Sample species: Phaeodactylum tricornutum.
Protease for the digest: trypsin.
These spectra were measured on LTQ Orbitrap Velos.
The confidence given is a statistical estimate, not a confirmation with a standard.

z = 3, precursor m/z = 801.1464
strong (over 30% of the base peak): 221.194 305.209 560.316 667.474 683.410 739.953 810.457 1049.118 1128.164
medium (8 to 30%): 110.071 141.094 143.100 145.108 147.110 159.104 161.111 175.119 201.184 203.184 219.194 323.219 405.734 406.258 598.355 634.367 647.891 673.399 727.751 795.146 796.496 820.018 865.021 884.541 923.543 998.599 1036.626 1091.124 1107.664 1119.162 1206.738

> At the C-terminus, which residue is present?
The residue is arginine (R).

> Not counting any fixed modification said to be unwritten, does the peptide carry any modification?
Yes; an iTRAQ 8-plex tag on the N-terminus and an iTRAQ 8-plex tag on K5.

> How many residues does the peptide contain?
Residues: 17.

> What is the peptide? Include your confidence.
[+304.2054]-TLDEK[+304.2054]VALLHLGSLGAR
Estimated confidence: 99%
Alternative assignments: none close

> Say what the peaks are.
110.071 -> imm. H, 175.119 -> y1, 405.734 -> y8^2, 406.258 -> b1, 560.316 -> y6, 598.355 -> b5^2, 634.367 -> b3, 647.891 -> b6^2, 673.399 -> y7, 683.410 -> b7^2, 739.953 -> b8^2, 795.146 -> precursor-H2O^3, 796.496 -> b9^2, 810.457 -> y8, 820.018 -> y13^2, 865.021 -> b10^2, 884.541 -> y14^2, 923.543 -> y9, 998.599 -> y16^2, 1036.626 -> y10, 1107.664 -> y11, 1206.738 -> y12

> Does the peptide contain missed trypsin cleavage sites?
The peptide has 1, after K5.

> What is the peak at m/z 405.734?
m/z 405.734 is due to y8^2, that is, the last 8 residues (HLGSLGAR), charge 2+.

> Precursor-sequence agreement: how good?
The m/z should be 801.1511 in theory, so the error is -5.8 ppm.